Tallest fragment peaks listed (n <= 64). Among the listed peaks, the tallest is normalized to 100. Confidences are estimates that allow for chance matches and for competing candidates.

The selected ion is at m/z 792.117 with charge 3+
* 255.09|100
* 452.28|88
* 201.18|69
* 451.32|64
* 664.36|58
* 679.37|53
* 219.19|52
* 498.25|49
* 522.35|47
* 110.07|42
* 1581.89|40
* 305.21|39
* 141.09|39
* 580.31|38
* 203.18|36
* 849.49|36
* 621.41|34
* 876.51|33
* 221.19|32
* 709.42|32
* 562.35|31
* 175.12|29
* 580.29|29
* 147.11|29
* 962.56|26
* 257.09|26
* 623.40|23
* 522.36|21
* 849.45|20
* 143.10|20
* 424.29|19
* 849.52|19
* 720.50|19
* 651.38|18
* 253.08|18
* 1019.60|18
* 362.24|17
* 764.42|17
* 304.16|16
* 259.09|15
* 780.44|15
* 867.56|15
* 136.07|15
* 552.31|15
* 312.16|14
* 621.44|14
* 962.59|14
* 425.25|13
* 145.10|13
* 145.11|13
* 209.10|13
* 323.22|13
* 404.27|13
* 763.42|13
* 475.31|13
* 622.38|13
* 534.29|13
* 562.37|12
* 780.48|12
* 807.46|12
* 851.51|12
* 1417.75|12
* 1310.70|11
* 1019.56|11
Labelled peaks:
451.32,y1
522.35,y2
720.50,y4
867.56,y5
580.31,b3
679.37,b4
849.49,b6
962.56,b7
1019.60,b8
552.31,a3
Possible sequences:
#1 (+304.21)-SGMVLGLGTGSTAAFVVAK(+304.21), firm
Mods: an iTRAQ 8-plex tag on the N-terminus and an iTRAQ 8-plex tag on K19
Elemental formula: C92[13C]14H180N26[15N]2O30S
Intensity explained: 19%
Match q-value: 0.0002
Order not shown by the fragments: S1-M3, L5-G6, T9-A14

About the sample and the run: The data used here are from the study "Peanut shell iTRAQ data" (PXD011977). The sample under study is from Arachis hypogaea. Enzymatic digestion was performed using trypsin. Instrument of acquisition: TripleTOF 5600.